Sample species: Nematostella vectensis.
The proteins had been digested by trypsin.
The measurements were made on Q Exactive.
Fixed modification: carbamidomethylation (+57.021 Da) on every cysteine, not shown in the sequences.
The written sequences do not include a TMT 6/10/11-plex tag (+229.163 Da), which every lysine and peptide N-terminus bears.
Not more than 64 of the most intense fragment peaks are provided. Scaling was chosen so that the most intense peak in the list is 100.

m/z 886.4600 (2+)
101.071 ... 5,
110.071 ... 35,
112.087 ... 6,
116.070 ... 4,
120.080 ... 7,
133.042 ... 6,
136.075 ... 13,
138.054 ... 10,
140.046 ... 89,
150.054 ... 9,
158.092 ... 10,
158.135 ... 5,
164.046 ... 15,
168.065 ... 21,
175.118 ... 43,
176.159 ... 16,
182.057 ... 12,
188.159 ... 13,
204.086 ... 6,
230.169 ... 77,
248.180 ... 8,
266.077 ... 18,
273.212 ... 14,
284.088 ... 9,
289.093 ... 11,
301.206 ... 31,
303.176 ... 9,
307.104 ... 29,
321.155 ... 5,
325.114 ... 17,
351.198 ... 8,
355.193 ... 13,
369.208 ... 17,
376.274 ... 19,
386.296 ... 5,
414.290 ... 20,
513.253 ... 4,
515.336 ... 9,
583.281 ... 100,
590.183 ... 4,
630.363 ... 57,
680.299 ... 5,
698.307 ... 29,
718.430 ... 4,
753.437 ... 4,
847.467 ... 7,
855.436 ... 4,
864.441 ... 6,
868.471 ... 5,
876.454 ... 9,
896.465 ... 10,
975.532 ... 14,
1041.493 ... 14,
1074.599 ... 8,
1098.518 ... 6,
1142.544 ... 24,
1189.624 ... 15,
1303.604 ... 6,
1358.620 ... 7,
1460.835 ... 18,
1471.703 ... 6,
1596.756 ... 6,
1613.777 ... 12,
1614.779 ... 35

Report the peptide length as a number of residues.
Residue count: 14.

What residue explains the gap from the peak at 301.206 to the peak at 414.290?
The gap is 113.084, which matches leucine or isoleucine (L/I), residue mass 113.084.

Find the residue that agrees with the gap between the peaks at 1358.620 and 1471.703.
Between the peaks lies a gap of 113.083, matching leucine or isoleucine (L/I), for which the residue mass is 113.084.

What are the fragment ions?
175.118 [y1] | 583.281 [y5] | 698.307 [y6] | 1041.493 [y9] | 1142.544 [y10] | 1358.620 [y12] | 1471.703 [y13] | 301.206 [b1] | 414.290 [b2] | 515.336 [b3] | 630.363 [b4] | 975.532 [b7] | 1074.599 [b8] | 1189.624 [b9] | 158.092 [y1-NH3] | 321.155 [y2-NH3] | 680.299 [y6-H2O] | 273.212 [a1] | 386.296 [a2] | 112.087 [imm. R-NH3] | 120.080 [imm. F] | 136.075 [imm. Y] | 230.169 [intact tag]

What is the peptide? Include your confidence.
ALTDTPFVN[Deamidated]GTSYR - near certain

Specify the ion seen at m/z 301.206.
The peak at m/z 301.206 is b1: the first residue (A), charge 1+.

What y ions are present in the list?
y1, y5, y6, y9, y10, y12 and y13.